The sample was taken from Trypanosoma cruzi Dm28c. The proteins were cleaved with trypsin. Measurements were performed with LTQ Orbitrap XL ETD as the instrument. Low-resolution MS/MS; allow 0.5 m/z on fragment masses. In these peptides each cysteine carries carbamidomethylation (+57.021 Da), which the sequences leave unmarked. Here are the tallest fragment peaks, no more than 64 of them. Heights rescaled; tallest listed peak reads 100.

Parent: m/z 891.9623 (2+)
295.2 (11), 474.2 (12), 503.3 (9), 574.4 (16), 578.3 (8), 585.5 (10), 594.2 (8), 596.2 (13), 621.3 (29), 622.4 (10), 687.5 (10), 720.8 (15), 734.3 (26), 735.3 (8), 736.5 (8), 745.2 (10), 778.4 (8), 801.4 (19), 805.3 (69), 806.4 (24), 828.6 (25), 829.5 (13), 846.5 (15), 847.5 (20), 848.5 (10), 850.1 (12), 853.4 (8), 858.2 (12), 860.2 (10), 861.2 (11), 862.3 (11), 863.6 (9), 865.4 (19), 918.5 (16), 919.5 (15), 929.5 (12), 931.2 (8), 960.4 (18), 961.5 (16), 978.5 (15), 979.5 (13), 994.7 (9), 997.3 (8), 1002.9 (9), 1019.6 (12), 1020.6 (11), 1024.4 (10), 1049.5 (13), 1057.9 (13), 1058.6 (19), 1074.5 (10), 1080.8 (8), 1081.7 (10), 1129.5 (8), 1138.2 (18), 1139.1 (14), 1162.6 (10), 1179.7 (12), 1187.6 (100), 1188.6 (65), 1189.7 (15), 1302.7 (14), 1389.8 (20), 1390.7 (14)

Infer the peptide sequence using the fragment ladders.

The precursor appears at m/z 891.9623 with charge 2+; its neutral mass is 1781.910 Da.

y series, read from the C-terminus, beginning at water plus a proton (19.018):
y? 474.2: +455.2 = a stretch of undetermined residues
y? 621.3: +147.1 = F
y? 734.3: +113.0 = L/I
y? 805.3: +71.0 = A
y? 918.5: +113.2 = L/I
y? 1019.6: +101.1 = T
y? 1187.6: +168.0 = a gap that fits A + P (order open)
y? 1302.7: +115.1 = D
y? 1389.8: +87.1 = S
Step from the final y ion to the whole peptide (MH+): 393.1 = a stretch of undetermined residues

With a proton (1.007) as the starting point, the b ladder from the N-terminus reads:
b2 295.2: +294.2 = a gap that fits F + F, or F + M(+15.99), or M + Y, or M(+15.99) + M(+15.99) (order open)
b? 596.2: +301.0 = a gap that fits D + W (order open)
b? 865.4: +269.2 = a gap that fits L/I + R (order open)
b? 978.5: +113.1 = L/I
b? 1049.5: +71.0 = A
b? 1162.6: +113.1 = L/I

Across the two ladders, b 295.2 to the complement of y 1389.8: 98.9 = V

So far the sequence reads [294.2 Da]VSD[168.0 Da]TLALF[455.2 Da], with masses in place of the unread parts. L stands for leucine or isoleucine, which have the same mass.

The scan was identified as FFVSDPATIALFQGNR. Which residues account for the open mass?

294.2 = FF (calculated 294.137)
168.0 = PA (calculated 168.090)
455.2 = QGNR (calculated 455.224)
The peptide's calculated mass is 1781.910 Da.

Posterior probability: 0.99
Fragment matches:
1187.6	y11
805.3	y7
1188.6	y11 M+1
621.3	y5
734.3	y6
806.4	y7 M+1
1389.8	y13
865.4	b8
960.4	b9-H2O
918.5	y8
978.5	b9
1390.7	y13 M+1
1302.7	y12
1049.5	b10
596.2	b5
1019.6	y9
474.2	y4
295.2	b2
622.4	y5 M+1
1162.6	b11
578.3	b5-H2O
735.3	y6 M+1